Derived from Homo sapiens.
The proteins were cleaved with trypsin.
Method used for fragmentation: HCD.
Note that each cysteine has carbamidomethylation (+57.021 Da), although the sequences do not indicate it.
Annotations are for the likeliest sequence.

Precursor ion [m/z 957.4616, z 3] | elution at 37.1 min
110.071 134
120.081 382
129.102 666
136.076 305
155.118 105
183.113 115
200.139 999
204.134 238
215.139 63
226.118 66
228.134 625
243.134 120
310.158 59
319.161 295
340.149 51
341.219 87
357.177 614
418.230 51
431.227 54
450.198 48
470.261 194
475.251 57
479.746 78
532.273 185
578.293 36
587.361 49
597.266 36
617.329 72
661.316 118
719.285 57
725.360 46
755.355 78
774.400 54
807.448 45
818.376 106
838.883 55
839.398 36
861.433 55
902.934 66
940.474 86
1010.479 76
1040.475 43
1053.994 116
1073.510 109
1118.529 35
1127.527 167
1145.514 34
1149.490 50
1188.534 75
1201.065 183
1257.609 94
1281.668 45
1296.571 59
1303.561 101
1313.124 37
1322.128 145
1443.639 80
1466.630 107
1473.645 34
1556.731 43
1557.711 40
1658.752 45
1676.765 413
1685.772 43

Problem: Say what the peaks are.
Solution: 204.134 [y2+]; 319.161 [y3+]; 418.230 [y4+]; 475.251 [y5+]; 532.273 [y6+]; 661.316 [y7+]; 774.400 [y8+]; 861.433 [y9+]; 479.746 [y10++]; 1073.510 [y11+]; 1188.534 [y12+]; 1303.561 [y13+]; 1466.630 [y14+]; 1676.765 [y16+]; 838.883 [y16++]; 902.934 [y17++]; 1010.479 [y20++]; 1053.994 [y21++]; 1127.527 [y22++]; 1201.065 [y23++]; 1257.609 [y24++]; 1322.128 [y25++]; 228.134 [b2+]; 357.177 [b3+]; 470.261 [b4+]; 617.329 [b5+]; 129.102 [y1-H2O+]; 940.474 [y10-H2O+]; 1658.752 [y16-H2O+]; 1118.529 [y22-H2O++]; 1313.124 [y25-H2O++]; 340.149 [b3-NH3+]; 1040.475 [b19-NH3++]; 200.139 [a2+]; 215.139 [internal IE-CO]; 243.134 [internal IE]; 719.285 [internal PIYDDD]; 120.081 [imm(F)]; 136.076 [imm(Y)]

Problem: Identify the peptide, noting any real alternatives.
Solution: NIELFFSGSAKPIYDDDPSLEGGVN[+0.9840]GK, probability 0.99

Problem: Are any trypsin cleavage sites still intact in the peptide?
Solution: Missed sites: 0.